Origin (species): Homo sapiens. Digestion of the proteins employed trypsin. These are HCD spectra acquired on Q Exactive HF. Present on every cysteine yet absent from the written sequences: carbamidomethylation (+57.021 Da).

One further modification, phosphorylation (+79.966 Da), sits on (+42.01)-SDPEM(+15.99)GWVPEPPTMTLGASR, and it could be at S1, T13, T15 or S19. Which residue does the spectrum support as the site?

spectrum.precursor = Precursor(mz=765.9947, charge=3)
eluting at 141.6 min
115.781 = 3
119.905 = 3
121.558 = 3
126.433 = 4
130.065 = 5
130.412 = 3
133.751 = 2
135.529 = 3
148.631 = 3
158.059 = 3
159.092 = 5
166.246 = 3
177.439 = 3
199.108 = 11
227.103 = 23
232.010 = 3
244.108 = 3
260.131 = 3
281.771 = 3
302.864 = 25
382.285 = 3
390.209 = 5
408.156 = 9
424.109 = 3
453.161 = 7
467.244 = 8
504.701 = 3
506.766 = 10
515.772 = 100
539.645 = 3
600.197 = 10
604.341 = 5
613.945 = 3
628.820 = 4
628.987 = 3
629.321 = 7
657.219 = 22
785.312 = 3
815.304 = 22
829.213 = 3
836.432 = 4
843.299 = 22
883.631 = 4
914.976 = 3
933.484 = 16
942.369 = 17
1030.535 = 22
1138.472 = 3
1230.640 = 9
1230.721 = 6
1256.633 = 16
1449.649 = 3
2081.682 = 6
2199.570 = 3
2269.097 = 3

Agreement with y10^2 at 515.772, y9 at 933.484 and y10 at 1030.535 is found for S1 but not for T13. Localization to S1 is in line with y10^2 at 515.772, y9 at 933.484 and y10 at 1030.535; localization to T15 is not. The evidence from y10^2 at 515.772, y9 at 933.484 and y10 at 1030.535 fits S1 and not S19. S1 bears the modification, and the peptide is (+42.01)-S(+79.97)DPEM(+15.99)GWVPEPPTMTLGASR.

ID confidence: 99%
Fragment assignments:
* 390.209 = y4
* 604.341 = y6
* 836.432 = y8
* 933.484 = y9
* 467.244 = y9^2
* 1030.535 = y10
* 515.772 = y10^2
* 1256.633 = y12
* 628.820 = y12^2
* 506.766 = y10-18^2
* 453.161 = b4-98
* 600.197 = b5-98
* 657.219 = b6-98
* 843.299 = b7-98
* 942.369 = b8-98
* 199.108 = int(PT)
* 227.103 = int(PE)
* 244.108 = int(GW)
* 159.092 = immonium W